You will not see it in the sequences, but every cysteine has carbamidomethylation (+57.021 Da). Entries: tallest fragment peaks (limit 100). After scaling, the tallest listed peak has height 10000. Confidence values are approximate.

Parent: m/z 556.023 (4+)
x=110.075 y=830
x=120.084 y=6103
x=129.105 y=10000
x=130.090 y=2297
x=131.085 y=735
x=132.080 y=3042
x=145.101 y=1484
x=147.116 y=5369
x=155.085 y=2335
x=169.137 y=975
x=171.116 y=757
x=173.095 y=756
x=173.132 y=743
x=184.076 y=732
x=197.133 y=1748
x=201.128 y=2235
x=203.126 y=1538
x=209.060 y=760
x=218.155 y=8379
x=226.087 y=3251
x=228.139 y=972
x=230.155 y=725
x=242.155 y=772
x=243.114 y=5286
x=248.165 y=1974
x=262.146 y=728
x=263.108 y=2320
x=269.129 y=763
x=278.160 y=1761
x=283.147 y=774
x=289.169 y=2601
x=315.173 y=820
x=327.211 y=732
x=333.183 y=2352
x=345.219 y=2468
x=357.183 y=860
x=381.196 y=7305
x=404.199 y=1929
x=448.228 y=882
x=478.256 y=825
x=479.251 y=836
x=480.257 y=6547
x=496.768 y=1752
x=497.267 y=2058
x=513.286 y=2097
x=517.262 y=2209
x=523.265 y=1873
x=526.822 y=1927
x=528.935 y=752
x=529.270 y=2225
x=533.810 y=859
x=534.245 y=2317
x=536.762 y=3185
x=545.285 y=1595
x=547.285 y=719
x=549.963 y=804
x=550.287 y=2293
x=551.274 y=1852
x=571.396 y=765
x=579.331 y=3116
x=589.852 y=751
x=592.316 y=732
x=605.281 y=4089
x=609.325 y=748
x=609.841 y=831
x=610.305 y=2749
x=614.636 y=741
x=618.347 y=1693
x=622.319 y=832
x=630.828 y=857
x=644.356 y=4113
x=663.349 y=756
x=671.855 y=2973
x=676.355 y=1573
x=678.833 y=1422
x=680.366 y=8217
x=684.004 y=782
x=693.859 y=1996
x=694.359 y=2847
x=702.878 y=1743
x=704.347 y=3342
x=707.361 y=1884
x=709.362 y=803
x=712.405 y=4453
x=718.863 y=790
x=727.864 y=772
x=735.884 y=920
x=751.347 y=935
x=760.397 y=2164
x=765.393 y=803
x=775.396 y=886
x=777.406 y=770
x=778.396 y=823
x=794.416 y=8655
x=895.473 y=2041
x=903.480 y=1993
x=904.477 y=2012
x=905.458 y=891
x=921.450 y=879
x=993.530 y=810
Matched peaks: 120.084 immonium F, 129.105 y_1-18, 130.090 y_1-17, 147.116 y_1, 171.116 b_2, 201.128 y_2-17, 218.155 y_2, 315.173 y_3-18, 333.183 y_3, 357.183 b_4, 448.228 y_8^2, 480.257 y_4, 496.768 y_9^2, 497.267 y_9^2 M+1, 579.331 y_5, 622.319 y_17^3, 663.349 y_6-17, 680.366 y_6, 794.416 y_7, 895.473 y_8
Proposed peptide: IGDAAKNQVAM[+15.9949]NPTNTVFDAK (0.90)
Mods: oxidation on M11
Chemical formula: C94H153N27O33S
Source protein: Heat shock cognate 71 kDa protein (HSPA8, P11142)
Residues: 51-71
Species: Homo sapiens
Precursor neutral mass: 2220.063 Da
Residues the ladder does not order: I1-G2, D3-A4, A5-N12

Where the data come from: Species of origin: Homo sapiens. Frag. method: HCD.